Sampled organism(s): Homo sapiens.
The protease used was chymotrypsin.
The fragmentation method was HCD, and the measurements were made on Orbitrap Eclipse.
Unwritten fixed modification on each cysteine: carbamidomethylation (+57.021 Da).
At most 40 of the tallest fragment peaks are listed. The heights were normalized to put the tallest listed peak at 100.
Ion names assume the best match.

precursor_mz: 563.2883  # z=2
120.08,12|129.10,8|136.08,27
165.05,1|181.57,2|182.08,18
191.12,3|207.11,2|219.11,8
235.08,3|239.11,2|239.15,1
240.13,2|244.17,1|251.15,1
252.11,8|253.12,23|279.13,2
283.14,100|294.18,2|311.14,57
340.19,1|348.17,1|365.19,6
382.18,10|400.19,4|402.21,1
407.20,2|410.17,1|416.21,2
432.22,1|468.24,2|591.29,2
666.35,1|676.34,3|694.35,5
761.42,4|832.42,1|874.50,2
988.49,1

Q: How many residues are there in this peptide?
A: 10 amino acid residues.

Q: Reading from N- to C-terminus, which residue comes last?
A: Tyrosine, i.e. Y.

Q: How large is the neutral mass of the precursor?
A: 1124.562 Da, found by subtracting 1.00728 from the m/z and multiplying the difference by 2.

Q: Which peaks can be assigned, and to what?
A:
* 136.08 = Y immonium
* 182.08 = y1+
* 694.35 = b7+
* 676.34 = b7-H2O+
* 416.21 = b8++
* 407.20 = b8-H2O++
* 239.11 = b2+
* 666.35 = a7+
* 432.22 = y3+

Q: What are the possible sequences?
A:
1. HTGLVDAHLY (0.99)